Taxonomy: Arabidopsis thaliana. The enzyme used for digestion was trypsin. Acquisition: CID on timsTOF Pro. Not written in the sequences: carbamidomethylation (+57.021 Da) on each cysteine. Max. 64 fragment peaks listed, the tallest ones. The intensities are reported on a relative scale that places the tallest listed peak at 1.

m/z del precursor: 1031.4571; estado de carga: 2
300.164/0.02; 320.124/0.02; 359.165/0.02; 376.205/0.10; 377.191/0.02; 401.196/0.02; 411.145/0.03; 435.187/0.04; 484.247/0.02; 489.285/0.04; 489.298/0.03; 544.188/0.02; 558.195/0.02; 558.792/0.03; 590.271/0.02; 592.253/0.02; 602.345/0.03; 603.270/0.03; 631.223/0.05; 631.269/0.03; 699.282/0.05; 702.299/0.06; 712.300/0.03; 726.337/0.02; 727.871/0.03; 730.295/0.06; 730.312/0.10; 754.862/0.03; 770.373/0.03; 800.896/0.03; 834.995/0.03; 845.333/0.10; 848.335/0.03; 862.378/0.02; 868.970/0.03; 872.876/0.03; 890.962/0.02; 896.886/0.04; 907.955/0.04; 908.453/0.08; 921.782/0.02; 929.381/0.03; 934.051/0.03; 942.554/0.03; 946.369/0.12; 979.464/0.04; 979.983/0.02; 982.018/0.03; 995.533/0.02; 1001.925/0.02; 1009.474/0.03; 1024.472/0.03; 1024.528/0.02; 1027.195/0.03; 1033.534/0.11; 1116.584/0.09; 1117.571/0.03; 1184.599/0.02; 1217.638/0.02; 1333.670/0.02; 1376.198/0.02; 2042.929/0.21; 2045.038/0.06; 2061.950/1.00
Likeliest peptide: SCYYGVDTPSSNELISNR [0.60]
Observed mass: 2060.900 Da
Ions assigned:
359.165 → y3-NH3
376.205 → y3
411.145 → b3
489.285 → y4
558.792 → y10^2+
631.223 → b5
702.299 → a6
730.295 → b6
845.333 → b7
907.955 → y16^2+
908.453 → y16^2+ isotope
946.369 → b8
979.464 → y17-NH3^2+
1116.584 → y10
1217.638 → y11
2061.950 → parent